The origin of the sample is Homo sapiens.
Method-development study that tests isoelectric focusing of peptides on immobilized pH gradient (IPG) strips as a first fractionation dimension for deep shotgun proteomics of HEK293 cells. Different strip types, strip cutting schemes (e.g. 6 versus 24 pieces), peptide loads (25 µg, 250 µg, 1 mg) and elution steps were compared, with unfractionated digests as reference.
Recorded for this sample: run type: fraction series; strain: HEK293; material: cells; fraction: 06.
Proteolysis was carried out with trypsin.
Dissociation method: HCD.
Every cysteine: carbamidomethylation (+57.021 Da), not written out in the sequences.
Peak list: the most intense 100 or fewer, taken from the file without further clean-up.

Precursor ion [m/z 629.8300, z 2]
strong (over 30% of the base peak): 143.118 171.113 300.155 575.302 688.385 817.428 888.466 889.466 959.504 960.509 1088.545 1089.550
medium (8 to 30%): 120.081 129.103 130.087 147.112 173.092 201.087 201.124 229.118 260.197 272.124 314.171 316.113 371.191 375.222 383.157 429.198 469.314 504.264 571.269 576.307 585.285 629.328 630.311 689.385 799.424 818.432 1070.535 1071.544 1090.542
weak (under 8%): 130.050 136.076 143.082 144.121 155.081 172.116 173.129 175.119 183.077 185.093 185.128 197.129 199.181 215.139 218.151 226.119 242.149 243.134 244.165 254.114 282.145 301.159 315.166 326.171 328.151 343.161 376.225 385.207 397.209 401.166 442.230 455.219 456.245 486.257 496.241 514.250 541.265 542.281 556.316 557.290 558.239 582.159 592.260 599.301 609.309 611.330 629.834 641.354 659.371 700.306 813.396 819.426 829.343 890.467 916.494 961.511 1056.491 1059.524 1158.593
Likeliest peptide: AVEAAQ(deam)LAEDLK
Confidence in the match: 0.99
Molecular formula: C54H91N13O21
Calculated monoisotopic mass: 1257.6452 Da
Error: +0.2 ppm
Matched intensity: 84%
Backbone bonds with an ion: 10 of 11
From protein: E3 ubiquitin-protein ligase BRE1B (RNF40, O75150)
Taxon: Homo sapiens
Neutral mass: 1257.645 Da
Order not shown by the fragments: A1-V2
Peaks accounted for: 129.10 -> y1-H2O, 130.09 -> y1-NH3, 143.08 -> int. AA, 143.12 -> a2, 144.12 -> a2 iso1, 147.11 -> y1, 171.11 -> b2, 172.12 -> b2 iso1, 173.09 -> int. EA-CO, 183.08 -> int. EA-H2O, 185.13 -> int. LA, 201.09 -> int. EA, 201.12 -> int. VE-CO, 215.14 -> int. Q(deam)L-CO, 229.12 -> int. VE, 243.13 -> int. Q(deam)L, 254.11 -> int. EAA-H2O, 260.20 -> y2, 272.12 -> int. EAA, 282.15 -> b3-H2O, 300.16 -> b3, 301.16 -> b3 iso1, 314.17 -> int. AQ(deam)L, 316.11 -> int. AED, 371.19 -> b4, 375.22 -> y3, 376.23 -> y3 iso1, 385.21 -> int. AAQ(deam)L, 401.17 -> int. EAAQ(deam), 429.20 -> int. LAED, 442.23 -> b5, 486.26 -> y4-H2O, 504.26 -> y4, 557.29 -> y5-H2O, 571.27 -> b6, 575.30 -> y5, 576.31 -> y5 iso1, 688.39 -> y6, 689.39 -> y6 iso1, 799.42 -> y7-H2O, 817.43 -> y7, 818.43 -> y7 iso1, 888.47 -> y8, 889.47 -> y8 iso1, 890.47 -> y8 iso2, 959.50 -> y9, 960.51 -> y9 iso1, 961.51 -> y9 iso2, 1070.54 -> y10-H2O, 1071.54 -> y10-H2O iso1, 1088.55 -> y10, 1089.55 -> y10 iso1